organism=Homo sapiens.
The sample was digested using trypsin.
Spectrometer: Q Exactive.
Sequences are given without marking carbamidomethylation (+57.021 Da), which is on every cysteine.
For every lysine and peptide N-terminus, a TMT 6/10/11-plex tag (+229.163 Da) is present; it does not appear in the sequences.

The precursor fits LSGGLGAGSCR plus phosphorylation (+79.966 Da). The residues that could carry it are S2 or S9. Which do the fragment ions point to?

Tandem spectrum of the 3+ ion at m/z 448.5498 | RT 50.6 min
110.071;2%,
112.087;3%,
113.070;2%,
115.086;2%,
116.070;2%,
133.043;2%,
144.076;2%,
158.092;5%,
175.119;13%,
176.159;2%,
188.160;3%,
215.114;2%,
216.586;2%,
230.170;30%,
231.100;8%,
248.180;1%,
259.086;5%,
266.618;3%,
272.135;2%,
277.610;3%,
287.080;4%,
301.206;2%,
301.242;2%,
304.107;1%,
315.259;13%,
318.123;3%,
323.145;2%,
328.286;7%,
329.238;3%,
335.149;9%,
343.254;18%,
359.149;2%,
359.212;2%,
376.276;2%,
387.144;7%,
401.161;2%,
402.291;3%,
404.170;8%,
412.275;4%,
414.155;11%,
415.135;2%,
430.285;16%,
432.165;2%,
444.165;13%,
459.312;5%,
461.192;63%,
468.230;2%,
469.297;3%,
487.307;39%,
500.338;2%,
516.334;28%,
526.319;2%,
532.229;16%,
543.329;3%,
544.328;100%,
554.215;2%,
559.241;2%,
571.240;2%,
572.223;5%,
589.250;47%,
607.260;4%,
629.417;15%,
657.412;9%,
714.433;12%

With the modification at S9, the peptide reads LSGGLGAGS[Phospho]CR. b2+ at 430.285, b3+ at 487.307 and b4+ at 544.328 can be explained by S9 but not by S2.

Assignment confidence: confident, 99%
Peak assignments: imm. R-NH3 at 112.09, imm. C(cam) at 133.04, y1-NH3+ at 158.09, y1+ at 175.12, cleaved tag at 230.17, y4-H3PO4++ at 231.10, y5-H3PO4++ at 266.62, a1+ at 315.26, y2-NH3+ at 318.12, y2+ at 335.15, b1+ at 343.25, a2+ at 402.29, y3-H3PO4+ at 404.17, b2-H2O+ at 412.28, b2+ at 430.29, a3+ at 459.31, y4-H3PO4+ at 461.19, b3-H2O+ at 469.30, b3+ at 487.31, a4+ at 516.33, b4-H2O+ at 526.32, y5-H3PO4+ at 532.23, b4+ at 544.33, y6-H3PO4+ at 589.25, a5+ at 629.42, b5+ at 657.41, b6+ at 714.43